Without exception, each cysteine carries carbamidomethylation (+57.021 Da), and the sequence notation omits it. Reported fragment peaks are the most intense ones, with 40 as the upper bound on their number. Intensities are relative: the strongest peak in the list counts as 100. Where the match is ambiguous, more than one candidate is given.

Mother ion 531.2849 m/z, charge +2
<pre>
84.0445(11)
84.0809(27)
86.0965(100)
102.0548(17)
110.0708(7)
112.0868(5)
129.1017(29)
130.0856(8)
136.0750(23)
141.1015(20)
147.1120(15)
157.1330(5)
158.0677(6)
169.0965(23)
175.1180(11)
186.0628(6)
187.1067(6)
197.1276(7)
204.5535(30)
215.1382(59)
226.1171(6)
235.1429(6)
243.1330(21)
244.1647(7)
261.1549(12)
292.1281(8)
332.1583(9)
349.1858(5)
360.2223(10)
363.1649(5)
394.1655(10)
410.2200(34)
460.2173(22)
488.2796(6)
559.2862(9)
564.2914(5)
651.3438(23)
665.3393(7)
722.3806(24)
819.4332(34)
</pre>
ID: LEPAYQVNK, firm
Modifications: none
Chemical formula: C48H76N12O15
Calculated monoisotopic mass: 1060.5553 Da
Error: -0.1 ppm
Cleavages seen: 7 of 8
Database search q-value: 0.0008
Source protein: Myosin-binding protein C, cardiac-type (Mybpc3, O70468)
Residues: 365-373
Protein's organism: Mus musculus
Order taken from the database: L1-E2
Peak assignments: 84.0445 = imm. E-H2O, 84.0809 = imm. K-NH3, 86.0965 = imm. L/I, 102.0548 = imm. E, 129.1017 = y1-H2O, 130.0856 = y1-NH3, 136.0750 = imm. Y, 141.1015 = int PA-CO, 147.1120 = y1, 169.0965 = int PA, 215.1382 = a2, 243.1330 = b2, 261.1549 = y2, 292.1281 = int YQ, 332.1583 = int PAY, 360.2223 = y3, 363.1649 = int AYQ, 410.2200 = y7²⁺, 460.2173 = int PAYQ, 488.2796 = y4, 559.2862 = int PAYQV, 651.3438 = y5, 722.3806 = y6, 819.4332 = y7

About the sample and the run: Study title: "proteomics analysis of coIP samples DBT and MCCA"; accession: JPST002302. Sampled organism(s): Mus musculus. Recorded for this sample: genotype: wild type; treatment: anti-DBT antibody pull-down. The enzyme used for digestion was trypsin. Spectra from Q Exactive, fragmentation method HCD.